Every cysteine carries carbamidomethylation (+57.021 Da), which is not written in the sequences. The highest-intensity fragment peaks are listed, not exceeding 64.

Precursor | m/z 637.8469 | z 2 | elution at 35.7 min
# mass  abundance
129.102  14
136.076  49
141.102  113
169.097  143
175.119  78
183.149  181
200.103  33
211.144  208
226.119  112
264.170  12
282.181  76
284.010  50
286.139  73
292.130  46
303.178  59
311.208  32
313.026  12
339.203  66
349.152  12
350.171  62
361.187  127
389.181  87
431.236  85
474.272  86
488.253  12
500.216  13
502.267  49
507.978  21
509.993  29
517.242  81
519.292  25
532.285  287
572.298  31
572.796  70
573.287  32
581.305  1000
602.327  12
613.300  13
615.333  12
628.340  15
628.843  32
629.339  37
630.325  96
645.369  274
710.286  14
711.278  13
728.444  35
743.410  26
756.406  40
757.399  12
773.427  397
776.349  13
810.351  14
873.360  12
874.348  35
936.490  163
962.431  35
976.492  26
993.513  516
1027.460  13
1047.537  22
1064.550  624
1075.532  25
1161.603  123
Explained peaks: 175.119 y(1) +R; 303.178 y(2) +Q; 431.236 y(3) +Q; 532.285 y(4) +T; 645.369 y(5) +I; 773.427 y(6) +Q; 936.490 y(7) +Y; 993.513 y(8) +G; 1064.550 y(9) +A; 1161.603 y(10) +P; 581.305 y(10)²⁺; 211.144 b(2) +LP; 282.181 b(3) +A; 339.203 b(4) +G; 502.267 b(5) +Y; 630.325 b(6) +Q; 743.410 b(7) +I; 628.340 y(5)-NH3; 756.406 y(6)-NH3; 976.492 y(8)-NH3; 488.253 y(8)-H2O²⁺; 572.298 y(10)-H2O²⁺; 572.796 y(10)-NH3²⁺; 264.170 b(3)-H2O; 613.300 b(6)-NH3; 183.149 a(2); 311.208 a(4); 474.272 a(5); 602.327 a(6); 628.843 precursor-H2O²⁺; 629.339 precursor-NH3²⁺; 141.102 internal PA-CO; 169.097 internal PA; 226.119 internal PAG; 292.130 internal YQ; 349.152 internal GYQ; 389.181 internal PAGY; 517.242 internal PAGYQ; 136.076 immonium Y
Peptide matches:
- LPAGYQITQQR: secure, 99%
Modified residues: none | Chemical formula: C56H91N17O17 | Calculated mass: 1273.6779 Da | Precursor mass error: +1.1 ppm | Matched intensity: 88% | Bonds covered: 10 of 10 | Source protein: Glutamyl-tRNA(Gln) amidotransferase subunit B, mitochondrial (GATB, O75879) | Measured neutral mass: 1273.679 Da | Residues the ladder does not order: none

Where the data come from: The sample material stems from Homo sapiens. Spectra were acquired by HCD fragmentation.